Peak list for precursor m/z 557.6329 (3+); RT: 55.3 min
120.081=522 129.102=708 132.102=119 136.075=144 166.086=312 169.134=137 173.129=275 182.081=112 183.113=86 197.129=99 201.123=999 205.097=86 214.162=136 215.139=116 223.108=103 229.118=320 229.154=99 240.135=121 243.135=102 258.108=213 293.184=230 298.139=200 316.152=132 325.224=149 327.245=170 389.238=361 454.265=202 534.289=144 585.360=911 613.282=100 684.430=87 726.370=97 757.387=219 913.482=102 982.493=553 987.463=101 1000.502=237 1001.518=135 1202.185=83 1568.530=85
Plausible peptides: {"DLSLSDLNEVPVKEL": 0.90}
Modified residues: none; Chemical formula: C73H123N17O27; Theoretical neutral mass: 1669.8774 Da; Explained intensity: 48%; Neutral mass: 1669.877 Da; Order not fixed by the main ion series: D1-L2, L4-E9, P11-V12, K13-E14
Fragment ions: 132.102 = y(1) | 169.134 = internal-VP-CO | 197.129 = internal-VP | 201.123 = a(2) | 229.118 = b(2) | 243.135 = y(2)-H2O | 293.184 = y(5)++ | 298.139 = b(3)-H2O | 316.152 = b(3) | 325.224 = internal-PVK | 389.238 = y(3) | 454.265 = internal-PVKE | 585.360 = y(5) | 613.282 = b(6)-H2O | 684.430 = y(6) | 726.370 = b(7)-H2O | 987.463 = b(9)

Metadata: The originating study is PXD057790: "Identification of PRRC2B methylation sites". Sample organism: Homo sapiens. Conditions of this sample: strain: HEK 293T; extract: chymotrypsin digest. Proteolysis: chymotrypsin. Run on Q Exactive, fragmented with HCD.